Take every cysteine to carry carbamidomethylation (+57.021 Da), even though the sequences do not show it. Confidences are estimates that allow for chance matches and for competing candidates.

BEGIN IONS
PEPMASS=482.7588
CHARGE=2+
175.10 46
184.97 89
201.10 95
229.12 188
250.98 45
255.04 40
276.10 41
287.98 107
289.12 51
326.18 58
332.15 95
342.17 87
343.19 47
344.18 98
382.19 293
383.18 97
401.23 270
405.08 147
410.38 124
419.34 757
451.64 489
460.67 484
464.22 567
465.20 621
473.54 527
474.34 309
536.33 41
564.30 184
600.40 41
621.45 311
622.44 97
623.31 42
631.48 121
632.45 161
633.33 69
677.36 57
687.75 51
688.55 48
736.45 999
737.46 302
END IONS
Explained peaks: {"175.10": "y1", "621.45": "y5", "736.45": "y6", "419.34": "y7^2", "229.12": "b2", "344.18": "b3", "677.36": "b6", "410.38": "y7-18^2", "326.18": "b3-18", "201.10": "a2", "536.33": "a5", "401.23": "b4 or y3", "564.30": "b5 or y4", "473.54": "parent-18^2", "622.44": "y5+i", "737.46": "y6+i"}
Rank 1: [Delta:H(2)C(2)]-TTDGYLLR
Certainty: moderate
Measured neutral mass: 963.503 Da

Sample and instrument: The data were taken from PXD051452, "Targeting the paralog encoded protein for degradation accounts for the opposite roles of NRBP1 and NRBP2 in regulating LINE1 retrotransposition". Origin (species): Homo sapiens. Peptides were produced with trypsin as the protease. Fragments were measured at unit resolution, so match them within 0.5 m/z.